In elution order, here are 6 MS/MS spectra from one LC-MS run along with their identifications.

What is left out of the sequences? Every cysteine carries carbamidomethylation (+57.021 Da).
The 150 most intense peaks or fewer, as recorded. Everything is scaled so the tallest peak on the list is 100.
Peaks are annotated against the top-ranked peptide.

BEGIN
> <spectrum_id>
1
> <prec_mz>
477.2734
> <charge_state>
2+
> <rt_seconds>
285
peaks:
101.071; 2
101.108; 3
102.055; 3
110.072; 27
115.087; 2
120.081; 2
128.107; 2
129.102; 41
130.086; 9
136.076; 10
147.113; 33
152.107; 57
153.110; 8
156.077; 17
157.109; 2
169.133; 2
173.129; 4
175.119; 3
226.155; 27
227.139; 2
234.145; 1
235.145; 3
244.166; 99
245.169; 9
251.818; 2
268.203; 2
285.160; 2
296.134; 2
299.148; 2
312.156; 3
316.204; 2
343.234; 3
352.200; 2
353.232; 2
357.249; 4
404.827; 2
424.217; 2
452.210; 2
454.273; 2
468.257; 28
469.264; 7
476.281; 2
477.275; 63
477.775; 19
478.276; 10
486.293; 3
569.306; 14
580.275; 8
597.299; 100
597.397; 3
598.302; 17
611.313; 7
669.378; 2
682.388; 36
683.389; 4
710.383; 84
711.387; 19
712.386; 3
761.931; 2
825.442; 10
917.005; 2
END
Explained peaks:
mz,ion
147.113,y1 +K
244.166,y2 +P
357.249,y3 +L
486.293,y4 +E
353.232,b2 +RK[+68.0262]
468.257,b3 +D
597.299,b4 +E
710.383,b5 +L
129.102,y1-H2O
130.086,y1-NH3
226.155,y2-H2O
227.139,y2-NH3
580.275,b4-NH3
569.306,a4
682.388,a5
477.275,prec^2
312.156,internal K[+68.0262]D
101.108,immonium K
102.055,immonium E
245.169,y2 M+1
469.264,b3 M+1
477.775,prec^2 M+1
478.276,prec^2 M+2
598.302,b4 M+1
683.389,a5 M+1
711.387,b5 M+1
712.386,b5 M+2
Putative peptide: RK[+68.0262]DELPK (firm, 99%)

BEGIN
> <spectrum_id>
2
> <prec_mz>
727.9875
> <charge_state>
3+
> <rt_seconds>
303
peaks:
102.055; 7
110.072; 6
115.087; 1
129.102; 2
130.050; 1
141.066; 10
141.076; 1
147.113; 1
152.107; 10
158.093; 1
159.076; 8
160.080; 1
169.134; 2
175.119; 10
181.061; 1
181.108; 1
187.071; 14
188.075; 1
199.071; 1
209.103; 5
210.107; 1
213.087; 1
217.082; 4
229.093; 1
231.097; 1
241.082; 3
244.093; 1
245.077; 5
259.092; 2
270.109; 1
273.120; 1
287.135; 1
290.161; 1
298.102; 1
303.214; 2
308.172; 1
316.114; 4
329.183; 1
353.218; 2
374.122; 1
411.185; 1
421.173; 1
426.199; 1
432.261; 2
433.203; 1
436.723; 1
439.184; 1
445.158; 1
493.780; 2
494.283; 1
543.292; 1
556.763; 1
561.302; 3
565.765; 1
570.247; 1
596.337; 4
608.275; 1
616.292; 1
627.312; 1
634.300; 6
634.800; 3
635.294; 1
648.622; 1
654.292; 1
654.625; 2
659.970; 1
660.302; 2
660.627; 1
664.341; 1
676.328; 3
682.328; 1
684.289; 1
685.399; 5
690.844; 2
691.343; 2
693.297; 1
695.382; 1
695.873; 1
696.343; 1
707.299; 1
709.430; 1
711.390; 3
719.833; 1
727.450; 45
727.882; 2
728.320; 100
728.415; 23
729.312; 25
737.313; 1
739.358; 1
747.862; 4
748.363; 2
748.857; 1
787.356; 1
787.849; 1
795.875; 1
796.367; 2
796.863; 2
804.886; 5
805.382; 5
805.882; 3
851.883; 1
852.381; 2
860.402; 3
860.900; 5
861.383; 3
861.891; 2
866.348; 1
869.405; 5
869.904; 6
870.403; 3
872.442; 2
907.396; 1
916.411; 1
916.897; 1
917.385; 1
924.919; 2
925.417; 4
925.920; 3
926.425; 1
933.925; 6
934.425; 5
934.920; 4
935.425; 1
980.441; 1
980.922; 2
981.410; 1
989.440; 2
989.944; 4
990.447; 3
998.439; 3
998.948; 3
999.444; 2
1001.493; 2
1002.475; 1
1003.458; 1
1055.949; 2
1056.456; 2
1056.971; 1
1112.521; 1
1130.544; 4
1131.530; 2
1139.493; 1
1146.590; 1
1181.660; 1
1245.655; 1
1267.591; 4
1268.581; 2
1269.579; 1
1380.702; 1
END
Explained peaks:
mz,ion
147.113,y1 +K
303.214,y2 +R
432.261,y3 +E
561.302,y4 +E
676.328,y5 +D
872.442,y6 +K[+68.0262]
436.723,y6^2
1001.493,y7 +E
1130.544,y8 +E
565.765,y8^2
1267.591,y9 +H
634.300,y9^2
1380.702,y10 +L
690.844,y10^2
747.862,y11^2 +N
804.886,y12^2 +N
869.405,y13^2 +E
933.925,y14^2 +E
998.439,y15^2 +E
1055.949,y16^2 +D
187.071,b2 +AD
316.114,b3 +E
445.158,b4 +E
129.102,y1-H2O
543.292,y4-H2O
1112.521,y8-H2O
556.763,y8-H2O^2
682.328,y10-NH3^2
739.358,y11-NH3^2
795.875,y12-H2O^2
796.367,y12-NH3^2
860.402,y13-H2O^2
860.900,y13-NH3^2
924.919,y14-H2O^2
925.417,y14-NH3^2
989.440,y15-H2O^2
989.944,y15-NH3^2
298.102,b3-H2O
159.076,a2
217.082,internal DE-CO
229.093,internal NN
231.097,internal EE-CO
241.082,internal EE-H2O
244.093,internal EN
245.077,internal DE
259.092,internal EE
374.122,internal DEE
102.055,immonium E
110.072,immonium H
160.080,a2 M+1
188.075,b2 M+1
634.800,y9^2 M+1
691.343,y10^2 M+1
748.363,y11^2 M+1
796.863,y12-NH3^2 M+1
805.382,y12^2 M+1
805.882,y12^2 M+2
869.904,y13^2 M+1
870.403,y13^2 M+2
925.920,y14-NH3^2 M+1
926.425,y14-NH3^2 M+2
934.425,y14^2 M+1
934.920,y14^2 M+2
935.425,y14^2 M+3
990.447,y15-NH3^2 M+1
998.948,y15^2 M+1
999.444,y15^2 M+2
1056.456,y16^2 M+1
Putative peptide: ADEEENNLHEEK[+68.0262]DEERK (firm, 99%)

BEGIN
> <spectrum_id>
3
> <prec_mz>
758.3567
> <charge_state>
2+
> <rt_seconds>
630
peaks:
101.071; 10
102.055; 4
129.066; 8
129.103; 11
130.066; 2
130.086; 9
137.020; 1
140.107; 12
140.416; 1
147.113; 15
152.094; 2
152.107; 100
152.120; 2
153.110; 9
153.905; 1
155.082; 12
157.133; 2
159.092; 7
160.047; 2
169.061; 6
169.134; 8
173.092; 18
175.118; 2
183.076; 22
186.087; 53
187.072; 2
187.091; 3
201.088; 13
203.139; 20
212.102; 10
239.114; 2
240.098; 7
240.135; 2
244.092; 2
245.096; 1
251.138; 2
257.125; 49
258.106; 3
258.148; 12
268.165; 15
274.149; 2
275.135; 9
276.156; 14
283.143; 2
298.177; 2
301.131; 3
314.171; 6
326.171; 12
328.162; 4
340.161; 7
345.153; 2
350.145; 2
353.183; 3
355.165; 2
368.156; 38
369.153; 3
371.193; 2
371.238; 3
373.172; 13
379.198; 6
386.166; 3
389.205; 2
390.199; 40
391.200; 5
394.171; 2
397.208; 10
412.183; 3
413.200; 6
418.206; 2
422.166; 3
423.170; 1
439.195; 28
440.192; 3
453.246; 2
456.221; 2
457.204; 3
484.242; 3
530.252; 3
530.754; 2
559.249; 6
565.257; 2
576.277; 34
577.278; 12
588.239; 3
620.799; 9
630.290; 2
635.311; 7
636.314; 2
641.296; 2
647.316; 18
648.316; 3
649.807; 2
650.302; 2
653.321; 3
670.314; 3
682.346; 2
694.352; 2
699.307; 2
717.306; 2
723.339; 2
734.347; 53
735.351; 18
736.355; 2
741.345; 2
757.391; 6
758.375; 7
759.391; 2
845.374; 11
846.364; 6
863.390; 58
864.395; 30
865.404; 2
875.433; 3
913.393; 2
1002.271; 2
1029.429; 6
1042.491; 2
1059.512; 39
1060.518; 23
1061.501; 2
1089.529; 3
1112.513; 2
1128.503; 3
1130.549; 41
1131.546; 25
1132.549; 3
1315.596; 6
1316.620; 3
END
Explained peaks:
mz,ion
147.113,y1 +K
276.156,y2 +E
390.199,y3 +N
576.277,y4 +W
647.316,y5 +A
734.347,y6 +S
863.390,y7 +E
1059.512,y8 +K[+68.0262]
1130.549,y9 +A
201.088,b2 +EA
258.106,b3 +G
386.166,b4 +Q
457.204,b5 +A
653.321,b6 +K[+68.0262]
129.103,y1-H2O
130.086,y1-NH3
258.148,y2-H2O
373.172,y3-NH3
559.249,y4-NH3
630.290,y5-NH3
845.374,y7-H2O
846.364,y7-NH3
1042.491,y8-NH3
620.799,y10-H2O^2
649.807,y11-NH3^2
183.076,b2-H2O
240.098,b3-H2O
368.156,b4-H2O
439.195,b5-H2O
635.311,b6-H2O
102.055,a1
173.092,a2
129.066,internal AG
186.087,internal GQ
244.092,internal NE
257.125,internal AGQ
268.165,internal AK[+68.0262]
298.177,internal K[+68.0262]E-CO
301.131,internal WN
326.171,internal K[+68.0262]E
328.162,internal AGQA
345.153,internal SAW
379.198,internal AK[+68.0262]E-H2O
397.208,internal AK[+68.0262]E
453.246,internal GQAK[+68.0262]
484.242,internal AK[+68.0262]ES
101.071,immonium Q
159.092,immonium W
187.091,internal GQ M+1
391.200,y3 M+1
577.278,y4 M+1
636.314,b6-H2O M+1
648.316,y5 M+1
735.351,y6 M+1
736.355,y6 M+2
864.395,y7 M+1
865.404,y7 M+2
1060.518,y8 M+1
1131.546,y9 M+1
1132.549,y9 M+2
Putative peptide: EAGQAK[+68.0262]ESAWNEK (firm, 99%)

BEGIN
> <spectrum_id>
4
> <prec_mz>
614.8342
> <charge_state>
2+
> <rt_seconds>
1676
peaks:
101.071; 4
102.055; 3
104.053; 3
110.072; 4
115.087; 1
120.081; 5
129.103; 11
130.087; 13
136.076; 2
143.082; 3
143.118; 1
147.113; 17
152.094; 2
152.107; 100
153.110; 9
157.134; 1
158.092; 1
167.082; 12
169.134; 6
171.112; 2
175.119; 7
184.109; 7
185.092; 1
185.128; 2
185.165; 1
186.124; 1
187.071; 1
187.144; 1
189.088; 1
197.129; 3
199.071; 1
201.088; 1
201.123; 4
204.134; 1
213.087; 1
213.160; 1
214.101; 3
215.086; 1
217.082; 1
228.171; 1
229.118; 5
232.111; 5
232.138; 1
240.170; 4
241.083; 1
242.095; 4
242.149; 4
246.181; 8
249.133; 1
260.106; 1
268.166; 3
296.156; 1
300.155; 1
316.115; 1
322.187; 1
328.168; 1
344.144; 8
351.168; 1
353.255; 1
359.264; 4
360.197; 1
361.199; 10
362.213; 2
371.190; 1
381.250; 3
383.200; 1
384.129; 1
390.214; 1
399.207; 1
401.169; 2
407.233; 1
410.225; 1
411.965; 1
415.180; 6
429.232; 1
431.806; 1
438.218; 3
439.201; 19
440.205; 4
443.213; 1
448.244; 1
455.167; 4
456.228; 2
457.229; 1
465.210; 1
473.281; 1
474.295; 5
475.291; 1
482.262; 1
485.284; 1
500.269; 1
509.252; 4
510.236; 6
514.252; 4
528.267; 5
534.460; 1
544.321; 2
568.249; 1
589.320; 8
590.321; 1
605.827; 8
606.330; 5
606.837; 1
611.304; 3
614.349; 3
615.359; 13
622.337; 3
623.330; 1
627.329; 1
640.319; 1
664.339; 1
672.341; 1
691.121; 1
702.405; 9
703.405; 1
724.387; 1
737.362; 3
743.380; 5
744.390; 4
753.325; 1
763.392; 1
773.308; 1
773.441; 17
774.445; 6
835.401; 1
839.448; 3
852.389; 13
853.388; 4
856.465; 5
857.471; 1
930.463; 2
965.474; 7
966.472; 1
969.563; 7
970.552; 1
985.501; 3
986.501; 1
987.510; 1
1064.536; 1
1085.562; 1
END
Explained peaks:
mz,ion
147.113,y1 +K
246.181,y2 +V
359.264,y3 +L
474.295,y4 +D
589.320,y5 +D
702.405,y6 +I
773.441,y7 +A
969.563,y8 +K[+68.0262]
485.284,y8^2
260.106,b2 +QM
456.228,b3 +K[+68.0262]
129.103,y1-H2O
130.087,y1-NH3
228.171,y2-H2O
242.095,b2-H2O
438.218,b3-H2O
439.201,b3-NH3
509.252,b4-H2O
510.236,b4-NH3
622.337,b5-H2O
737.362,b6-H2O
852.389,b7-H2O
965.474,b8-H2O
1064.536,b9-H2O
101.071,a1
232.111,a2
605.827,prec-H2O^2
300.155,internal AID
344.144,internal IDD
381.250,internal K[+68.0262]AI
399.207,internal MK[+68.0262]A
415.180,internal AIDD
443.213,internal DDLV
457.229,internal IDDL
104.053,immonium M
440.205,b3-NH3 M+1
590.321,y5 M+1
606.330,prec-H2O^2 M+1
606.837,prec-H2O^2 M+2
703.405,y6 M+1
774.445,y7 M+1
853.388,b7-H2O M+1
966.472,b8-H2O M+1
Putative peptide: QMK[+68.0262]AIDDLVK (firm, 99%)

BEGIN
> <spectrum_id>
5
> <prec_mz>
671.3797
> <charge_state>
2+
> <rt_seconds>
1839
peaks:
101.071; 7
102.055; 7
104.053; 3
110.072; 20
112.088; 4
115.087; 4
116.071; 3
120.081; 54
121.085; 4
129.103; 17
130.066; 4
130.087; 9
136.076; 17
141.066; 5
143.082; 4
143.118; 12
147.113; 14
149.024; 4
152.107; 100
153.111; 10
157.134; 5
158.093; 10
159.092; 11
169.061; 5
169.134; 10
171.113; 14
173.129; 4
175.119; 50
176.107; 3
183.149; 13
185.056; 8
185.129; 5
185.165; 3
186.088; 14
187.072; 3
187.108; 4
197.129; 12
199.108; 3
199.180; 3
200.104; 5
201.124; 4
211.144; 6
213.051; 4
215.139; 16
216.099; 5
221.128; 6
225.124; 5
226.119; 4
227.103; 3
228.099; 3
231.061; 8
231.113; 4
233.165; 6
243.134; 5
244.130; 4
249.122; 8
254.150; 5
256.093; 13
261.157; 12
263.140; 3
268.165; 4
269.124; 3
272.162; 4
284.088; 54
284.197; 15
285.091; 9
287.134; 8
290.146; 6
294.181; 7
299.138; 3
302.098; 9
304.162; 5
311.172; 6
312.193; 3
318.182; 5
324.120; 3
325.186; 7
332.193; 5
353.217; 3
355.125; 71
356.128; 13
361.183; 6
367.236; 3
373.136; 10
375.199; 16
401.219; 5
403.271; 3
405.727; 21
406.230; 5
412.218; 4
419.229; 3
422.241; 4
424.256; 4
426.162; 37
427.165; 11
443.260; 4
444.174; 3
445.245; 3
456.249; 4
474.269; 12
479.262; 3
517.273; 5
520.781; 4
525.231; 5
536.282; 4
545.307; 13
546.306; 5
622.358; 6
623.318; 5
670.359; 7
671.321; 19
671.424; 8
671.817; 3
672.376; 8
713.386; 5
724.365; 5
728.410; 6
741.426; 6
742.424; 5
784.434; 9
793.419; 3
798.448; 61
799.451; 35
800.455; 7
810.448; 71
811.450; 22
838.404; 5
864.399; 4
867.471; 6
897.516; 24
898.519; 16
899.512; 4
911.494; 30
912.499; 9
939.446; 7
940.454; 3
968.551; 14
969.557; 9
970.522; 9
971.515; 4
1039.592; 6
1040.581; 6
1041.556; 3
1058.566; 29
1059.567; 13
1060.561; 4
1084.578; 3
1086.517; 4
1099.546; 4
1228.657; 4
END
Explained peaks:
mz,ion
175.119,y1 +R
290.146,y2 +D
517.273,y4 +QV
810.448,y6 +PK[+68.0262]
405.727,y6^2
911.494,y7 +T
456.249,y7^2
1058.566,y8 +F
171.113,b2 +LG
284.197,b3 +I
158.093,y1-NH3
793.419,y6-NH3
520.781,y8-H2O^2
143.118,a2
318.182,internal GIF
419.229,internal GIFT
422.241,internal PK[+68.0262]Q
424.256,internal K[+68.0262]QV
101.071,immonium Q
112.088,immonium R-NH3
120.081,immonium F
121.085,immonium F M+1
406.230,y6^2 M+1
811.450,y6 M+1
912.499,y7 M+1
1059.567,y8 M+1
Putative peptide: LGIFTPK[+68.0262]QVDR (firm, 99%)

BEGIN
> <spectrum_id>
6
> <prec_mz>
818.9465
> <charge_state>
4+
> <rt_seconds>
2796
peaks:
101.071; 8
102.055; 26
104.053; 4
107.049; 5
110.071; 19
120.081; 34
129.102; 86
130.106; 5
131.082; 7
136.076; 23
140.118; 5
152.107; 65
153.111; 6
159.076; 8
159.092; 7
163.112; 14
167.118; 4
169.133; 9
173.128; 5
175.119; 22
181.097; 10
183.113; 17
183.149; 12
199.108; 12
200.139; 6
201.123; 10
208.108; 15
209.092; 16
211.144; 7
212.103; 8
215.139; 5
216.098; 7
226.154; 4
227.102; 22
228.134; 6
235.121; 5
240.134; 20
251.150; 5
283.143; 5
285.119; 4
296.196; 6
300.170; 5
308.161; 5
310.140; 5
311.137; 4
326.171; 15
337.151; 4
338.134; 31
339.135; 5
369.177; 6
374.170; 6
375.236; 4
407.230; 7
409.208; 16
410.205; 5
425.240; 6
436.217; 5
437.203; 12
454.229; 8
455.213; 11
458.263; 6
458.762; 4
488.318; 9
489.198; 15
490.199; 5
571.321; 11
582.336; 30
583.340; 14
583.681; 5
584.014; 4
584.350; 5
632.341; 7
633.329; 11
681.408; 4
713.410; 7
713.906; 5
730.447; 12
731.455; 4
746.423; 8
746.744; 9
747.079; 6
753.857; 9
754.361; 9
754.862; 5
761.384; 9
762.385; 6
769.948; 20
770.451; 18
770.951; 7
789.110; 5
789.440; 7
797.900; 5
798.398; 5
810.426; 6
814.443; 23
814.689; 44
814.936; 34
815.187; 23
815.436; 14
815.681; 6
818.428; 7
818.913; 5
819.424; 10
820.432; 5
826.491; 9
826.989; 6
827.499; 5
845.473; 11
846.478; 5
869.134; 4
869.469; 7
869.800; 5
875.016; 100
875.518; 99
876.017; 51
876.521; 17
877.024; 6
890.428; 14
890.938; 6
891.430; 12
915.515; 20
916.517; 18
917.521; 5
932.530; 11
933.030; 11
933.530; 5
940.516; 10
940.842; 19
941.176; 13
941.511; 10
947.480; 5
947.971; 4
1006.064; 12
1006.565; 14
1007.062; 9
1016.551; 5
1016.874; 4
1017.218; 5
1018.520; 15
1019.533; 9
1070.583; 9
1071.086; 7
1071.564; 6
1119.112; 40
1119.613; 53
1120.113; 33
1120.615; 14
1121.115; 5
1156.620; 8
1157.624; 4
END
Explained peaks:
mz,ion
175.119,y1 +R
375.236,y3 +TV
488.318,y4 +L
730.447,y6 +LE
845.473,y7 +D
1156.620,y10 +PVD
713.410,y12^2 +LR
769.948,y13^2 +L
826.491,y14^2 +I
875.016,y15^2 +P
932.530,y16^2 +D
1006.064,y17^2 +F
1070.583,y18^2 +E
1119.112,y19^2 +P
789.110,y20^3 +K
940.516,y23^3 +K[+68.0262]EE
1016.551,y25^3 +EV
454.229,b4
208.108,b2-H2O
209.092,b2-NH3
337.151,b3-H2O
338.134,b3-NH3
436.217,b4-H2O
437.203,b4-NH3
632.341,b5-H2O
633.329,b5-NH3
761.384,b6-H2O
890.428,b7-H2O
1018.520,b8-H2O
753.857,b12-H2O^2
101.071,a1
814.443,prec-H2O^4
814.689,prec-NH3^4
173.128,internal TV-CO
183.113,internal TV-H2O
183.149,internal PI-CO
199.108,internal PE-CO
201.123,internal TV
211.144,internal PI
215.139,internal LT
226.154,internal KP
227.102,internal PE
296.196,internal VK[+68.0262]
308.161,internal K[+68.0262]E-H2O
326.171,internal K[+68.0262]E
374.170,internal PEF
407.230,internal EVK[+68.0262]-H2O
425.240,internal EVK[+68.0262]
455.213,internal K[+68.0262]EE
489.198,internal PEFD
102.055,immonium E
120.081,immonium F
339.135,b3-NH3 M+1
490.199,internal PEFD M+1
713.906,y12^2 M+1
731.455,y6 M+1
754.361,b12-H2O^2 M+1
754.862,b12-H2O^2 M+2
762.385,b6-H2O M+1
770.451,y13^2 M+1
770.951,y13^2 M+2
789.440,y20^3 M+1
814.936,prec-NH3^4 M+1
815.187,prec-NH3^4 M+2
815.436,prec-NH3^4 M+3
826.989,y14^2 M+1
846.478,y7 M+1
875.518,y15^2 M+1
876.017,y15^2 M+2
876.521,y15^2 M+3
891.430,b7-H2O M+1
933.030,y16^2 M+1
933.530,y16^2 M+2
940.842,y23^3 M+1
941.176,y23^3 M+2
941.511,y23^3 M+3
1006.565,y17^2 M+1
1007.062,y17^2 M+2
1071.086,y18^2 M+1
1119.613,y19^2 M+1
1120.113,y19^2 M+2
1120.615,y19^2 M+3
1157.624,y10 M+1
Putative peptide: QPEVK[+68.0262]EEKPEFDPILLRPVDDLELTVR (good, 90%)

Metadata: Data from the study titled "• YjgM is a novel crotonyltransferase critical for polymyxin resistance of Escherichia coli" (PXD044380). Sampled organism(s): Escherichia coli. Whole-cell protein digested with trypsin; crotonyl-lysine peptides enriched with anti-crotonyl resin; nanoLC on a 15 cm C18 column with a 40 min gradient; NSI Q Exactive Plus MS/MS. Recorded for this sample: material: whole-cell protein; genotype: wild type; extract: crotonyl-lysine peptide enrichment. Protease for the digest: trypsin. Fragmented by HCD.